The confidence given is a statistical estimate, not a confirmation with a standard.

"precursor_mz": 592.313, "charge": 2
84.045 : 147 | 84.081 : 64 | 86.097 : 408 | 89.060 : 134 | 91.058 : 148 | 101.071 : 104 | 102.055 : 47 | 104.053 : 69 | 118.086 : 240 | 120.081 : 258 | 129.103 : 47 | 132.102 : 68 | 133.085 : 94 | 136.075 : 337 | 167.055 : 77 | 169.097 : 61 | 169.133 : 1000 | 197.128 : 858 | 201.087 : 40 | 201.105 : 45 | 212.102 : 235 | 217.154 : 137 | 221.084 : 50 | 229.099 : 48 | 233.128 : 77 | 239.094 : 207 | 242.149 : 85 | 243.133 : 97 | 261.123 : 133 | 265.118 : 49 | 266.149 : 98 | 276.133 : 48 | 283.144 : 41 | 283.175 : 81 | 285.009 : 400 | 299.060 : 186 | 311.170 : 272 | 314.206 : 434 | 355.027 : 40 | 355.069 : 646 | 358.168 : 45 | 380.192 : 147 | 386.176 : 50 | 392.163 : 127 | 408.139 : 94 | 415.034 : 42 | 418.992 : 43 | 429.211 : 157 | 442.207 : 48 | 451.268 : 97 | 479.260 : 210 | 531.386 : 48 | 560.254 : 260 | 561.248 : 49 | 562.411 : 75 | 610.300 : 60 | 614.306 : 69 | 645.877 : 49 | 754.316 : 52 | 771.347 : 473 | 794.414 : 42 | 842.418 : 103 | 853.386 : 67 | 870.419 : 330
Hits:
1. MPYPAPNVPVV 99%
Species: Homo sapiens
Precursor neutral mass: 1182.611 Da
Order not fixed by the main ion series: M1-P2, P4-A5, P6-N7
Labelled peaks: 104.053 [M immonium]; 118.086 [y1]; 136.075 [Y immonium]; 201.105 [a2]; 217.154 [y2]; 229.099 [b2]; 266.149 [internal PAP]; 311.170 [internal PNV]; 314.206 [y3]; 380.192 [internal PAPN]; 392.163 [b3]; 429.211 [internal PYPA]; 479.260 [internal PAPNV]; 560.254 [b5]; 754.316 [b7-NH3]; 771.347 [b7]; 842.418 [a8]; 853.386 [b8-NH3]; 870.419 [b8]

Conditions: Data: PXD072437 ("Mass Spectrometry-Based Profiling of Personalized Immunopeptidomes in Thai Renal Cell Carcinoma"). Species sampled: Homo sapiens. Conditions of this sample: material: kidney tumour tissue; clinical group: renal cell carcinoma; extract: HLA class I immunopeptides (W6/32 immunoprecipitation); fraction: 5. Take into account that no protease digestion was applied to these peptides. The peptides were measured on Q Exactive HF.